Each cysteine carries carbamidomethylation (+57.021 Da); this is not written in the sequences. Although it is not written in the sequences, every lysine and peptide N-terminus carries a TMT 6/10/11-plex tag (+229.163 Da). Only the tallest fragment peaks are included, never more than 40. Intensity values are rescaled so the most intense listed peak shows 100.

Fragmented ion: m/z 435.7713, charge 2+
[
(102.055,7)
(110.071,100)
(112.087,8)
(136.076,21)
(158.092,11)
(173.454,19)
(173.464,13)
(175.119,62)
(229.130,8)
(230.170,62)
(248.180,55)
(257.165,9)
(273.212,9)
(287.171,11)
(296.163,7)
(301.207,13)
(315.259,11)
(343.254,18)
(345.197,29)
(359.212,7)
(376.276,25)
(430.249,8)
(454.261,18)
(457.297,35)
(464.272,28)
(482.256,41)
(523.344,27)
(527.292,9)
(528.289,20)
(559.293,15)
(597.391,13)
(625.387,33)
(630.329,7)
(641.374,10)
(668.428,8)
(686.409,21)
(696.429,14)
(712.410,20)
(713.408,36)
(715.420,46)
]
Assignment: LGGPAAR (95%)
Modifications: only the fixed ones | Calculated monoisotopic mass: 869.5286 Da | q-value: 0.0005 | Neutral mass: 869.528 Da | Stretches of unproven order: P4-A5
Peak annotations: 230.170: tag ion | 175.119: y1 | 457.297: b3 | 625.387: b5 | 528.289: y6 | 343.254: b1 | 696.429: b6 | 597.391: a5 | 315.259: a1 | 158.092: y1-NH3 | 229.130: y2-NH3 | 112.087: imm. R-NH3 | 668.428: a6

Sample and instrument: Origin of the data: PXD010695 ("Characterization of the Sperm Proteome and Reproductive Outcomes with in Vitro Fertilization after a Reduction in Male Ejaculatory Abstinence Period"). Organism(s): Homo sapiens. Experimental condition: material: sperm from semen; clinical group: normal. The proteins were cleaved with trypsin. Setup: Orbitrap Fusion, HCD.